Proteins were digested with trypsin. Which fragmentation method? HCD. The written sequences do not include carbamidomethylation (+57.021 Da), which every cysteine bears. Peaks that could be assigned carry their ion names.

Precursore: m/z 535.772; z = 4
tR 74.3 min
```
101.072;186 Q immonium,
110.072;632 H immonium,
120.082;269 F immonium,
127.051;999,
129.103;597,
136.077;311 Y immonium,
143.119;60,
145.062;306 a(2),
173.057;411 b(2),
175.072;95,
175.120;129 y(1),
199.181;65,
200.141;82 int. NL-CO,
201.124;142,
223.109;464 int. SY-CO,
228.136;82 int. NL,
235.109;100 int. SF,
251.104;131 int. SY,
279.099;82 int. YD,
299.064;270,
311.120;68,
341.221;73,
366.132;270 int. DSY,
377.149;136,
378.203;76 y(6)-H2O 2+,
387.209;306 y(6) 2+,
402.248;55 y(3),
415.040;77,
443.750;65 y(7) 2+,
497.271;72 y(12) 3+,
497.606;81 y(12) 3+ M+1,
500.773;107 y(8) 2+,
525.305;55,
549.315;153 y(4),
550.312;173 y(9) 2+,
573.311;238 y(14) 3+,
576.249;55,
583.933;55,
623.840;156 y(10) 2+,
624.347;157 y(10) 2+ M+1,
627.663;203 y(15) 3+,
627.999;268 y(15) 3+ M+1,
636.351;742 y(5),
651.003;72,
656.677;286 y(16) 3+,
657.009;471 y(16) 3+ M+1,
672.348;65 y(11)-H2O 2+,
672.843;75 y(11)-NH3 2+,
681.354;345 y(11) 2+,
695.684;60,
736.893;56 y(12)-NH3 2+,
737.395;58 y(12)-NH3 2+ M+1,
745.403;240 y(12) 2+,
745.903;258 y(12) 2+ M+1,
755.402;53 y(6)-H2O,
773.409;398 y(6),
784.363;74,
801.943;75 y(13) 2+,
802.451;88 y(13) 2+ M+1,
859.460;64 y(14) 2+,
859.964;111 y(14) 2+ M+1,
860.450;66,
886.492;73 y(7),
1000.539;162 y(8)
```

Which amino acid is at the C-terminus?
It is arginine (R).

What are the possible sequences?
GDSYDLKDFVNLHSFQVR
Conf.: 99%
Competing matches: nothing close

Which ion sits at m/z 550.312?
The identity of the m/z 550.312 peak is y(9) 2+: the last 9 residues (VNLHSFQVR), charge 2+.

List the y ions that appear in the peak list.
y1, y3, y4, y5, y6, y7, y8, y9, y10, y11, y12, y13, y14, y15 and y16.

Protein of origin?
Proto-oncogene vav (VAV1, P15498), residues 438 to 455.

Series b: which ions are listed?
b2.